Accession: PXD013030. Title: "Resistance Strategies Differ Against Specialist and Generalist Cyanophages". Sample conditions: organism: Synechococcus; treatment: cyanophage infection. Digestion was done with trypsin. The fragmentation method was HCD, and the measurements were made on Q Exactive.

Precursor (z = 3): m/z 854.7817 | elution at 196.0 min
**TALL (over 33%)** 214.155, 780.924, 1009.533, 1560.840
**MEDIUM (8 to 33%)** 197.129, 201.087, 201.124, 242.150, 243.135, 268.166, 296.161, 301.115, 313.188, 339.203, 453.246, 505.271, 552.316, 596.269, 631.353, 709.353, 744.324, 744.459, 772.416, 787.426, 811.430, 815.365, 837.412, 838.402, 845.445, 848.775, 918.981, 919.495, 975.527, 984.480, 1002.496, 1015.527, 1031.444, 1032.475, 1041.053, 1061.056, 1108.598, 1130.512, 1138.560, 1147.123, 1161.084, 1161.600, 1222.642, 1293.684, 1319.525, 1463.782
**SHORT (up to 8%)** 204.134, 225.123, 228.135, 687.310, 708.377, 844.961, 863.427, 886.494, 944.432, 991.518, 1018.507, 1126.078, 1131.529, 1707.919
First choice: QLAEGNLEFPGLANVPTHLELDK(cam) (0.30) / QLAEGNLEFPGLANVPTH(cam)LELDK (0.30) / QLAEGNLEFPGLANVPTHLE(cam)LDK (0.05) / QLAEGNLEFPGLANVPTHLELD(cam)K (0.05)
Positional isomers that this scan does not fully resolve.
Peak assignments under the best match: 1009.533 is y_8 | 780.924 is y_14 2+ | 1560.840 is y_14 | 214.155 is a_2 | 242.150 is b_2 | 709.353 is b_7-NH3 | 1222.642 is y_10 | 1293.684 is y_11 | 197.129 is int VP | 984.480 is b_9-H2O | 201.087 is int AE | 505.271 is y_8 2+ | 837.412 is b_8-H2O | 268.166 is int PGL | 296.161 is b_3-NH3 | 313.188 is b_3 | 552.316 is int PGLANV | 1108.598 is y_9 | 848.775 is precursor-H2O 3+ | 453.246 is int PGLAN | 1161.084 is y_21 2+ | 845.445 is y_15-H2O 2+ | 1061.056 is y_19 2+ | 918.981 is y_16 2+ | 1138.560 is b_11-H2O | 838.402 is b_8-NH3 | 596.269 is b_6-NH3 | 1002.496 is b_9 | 975.527 is y_17 2+ | 339.203 is int PGLA | 301.115 is int EGN | 811.430 is y_6 | 1463.782 is y_13 | 772.416 is y_14-NH3 2+ | 243.135 is int LE | 225.123 is b_2-NH3 | 228.135 is int NL | 991.518 is y_8-H2O | 708.377 is b_7-H2O | 204.134 is y_1 | 1707.919 is y_15